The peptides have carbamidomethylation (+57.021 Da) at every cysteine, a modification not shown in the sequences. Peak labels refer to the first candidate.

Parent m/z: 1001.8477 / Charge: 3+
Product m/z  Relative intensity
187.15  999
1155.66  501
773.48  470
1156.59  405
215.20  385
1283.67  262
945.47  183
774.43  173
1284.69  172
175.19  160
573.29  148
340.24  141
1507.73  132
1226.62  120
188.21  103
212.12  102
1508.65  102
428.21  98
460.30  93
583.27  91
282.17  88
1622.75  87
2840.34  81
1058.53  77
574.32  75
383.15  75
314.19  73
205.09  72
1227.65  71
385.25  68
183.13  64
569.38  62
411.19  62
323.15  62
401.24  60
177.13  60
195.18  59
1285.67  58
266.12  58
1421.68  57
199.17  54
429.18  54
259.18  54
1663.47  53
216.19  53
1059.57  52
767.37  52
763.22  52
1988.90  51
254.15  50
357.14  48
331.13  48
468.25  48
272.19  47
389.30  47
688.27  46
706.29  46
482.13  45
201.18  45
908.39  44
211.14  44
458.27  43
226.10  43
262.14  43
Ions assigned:
- y1, 175.19
- a2, 187.15
- y3²⁺, 195.18
- b2, 215.20
- y2-NH3, 259.18
- a4, 357.14
- b4, 385.25
- y3, 389.30
- y4, 460.30
- y5, 573.29
- y5+i, 574.32
- y7 or b8, 773.48
- y9, 945.47
- y11, 1155.66
- y11+i, 1156.59
- y12, 1226.62
- y13, 1283.67
- y13+i, 1284.69
- y15, 1507.73
- y15+i, 1508.65
- y16, 1622.75
- y20, 1988.90
Peptide candidates:
1) TIIGFGSPNKAGTHDSHGAPLGDAEIALTR: 98%
PTMs: none
Calculated mass: 3002.5210 Da
Error: +0.1 ppm
Matched intensity: 63%
Protein match: Transketolase 1 (tktA, P27302)
Position in protein: 245-274

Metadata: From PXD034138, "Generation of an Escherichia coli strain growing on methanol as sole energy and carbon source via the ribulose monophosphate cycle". Biological source: Escherichia coli. The protease here was trypsin. The mass spectrometer was Orbitrap Fusion Lumos. The fragment scans are low resolution (about ±0.5 m/z).